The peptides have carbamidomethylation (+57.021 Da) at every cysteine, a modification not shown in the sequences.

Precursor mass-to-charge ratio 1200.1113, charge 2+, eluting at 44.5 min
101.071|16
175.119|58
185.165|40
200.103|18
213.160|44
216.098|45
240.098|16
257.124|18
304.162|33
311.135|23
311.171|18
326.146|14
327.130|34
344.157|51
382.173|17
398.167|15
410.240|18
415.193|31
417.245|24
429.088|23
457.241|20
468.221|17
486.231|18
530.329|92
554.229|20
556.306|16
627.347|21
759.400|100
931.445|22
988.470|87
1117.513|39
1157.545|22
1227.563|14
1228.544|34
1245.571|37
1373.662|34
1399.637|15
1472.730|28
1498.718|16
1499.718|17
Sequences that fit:
- (carb)-VLSQQAASVVKQEGGDNDLIER | strong
- VLSQQAASVVK(carb)QEGGDNDLIER | very weak
The site of the modification is ambiguous.
Mods: carbamylation on the N-terminus
Formula: C99H167N31O38
Monoisotopic mass: 2398.2088 Da
Mass error: -0.3 ppm
Bonds covered: 11 of 21
Protein match: Adenylosuccinate lyase (ADSL, P30566)
Location: 405-426
Precursor neutral mass: 2398.208 Da
Order not shown by the fragments: V1-V9, G15-D16, N17-D18
Annotated peaks for the first candidate:
y6	759.400
y4	530.329
y9	988.470
y1	175.119
internal-SQQ	344.157
internal-SQ	216.098
y10	1117.513
y11	1245.571
y12	1373.662
y11-NH3	1228.544
y2	304.162
internal-SQQA	415.193
y13	1472.730
y3	417.245
y8	931.445
y5-H2O	627.347
internal-LSQQ	457.241
internal-QA	200.103
internal-QQ	257.124
Q immonium	101.071
y11-H2O	1227.563
internal-SQQ-H2O	326.146

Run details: Taxonomy: Homo sapiens. Sample conditions: clinical group: histologically normal; time: adult; material: CD4+ T cells; extract: SDS-PAGE gel protein fractionation; method: gel fractionation, LTQ Orbitrap Velos; fraction: 27. Enzyme: trypsin. The peptide ions were fragmented by HCD.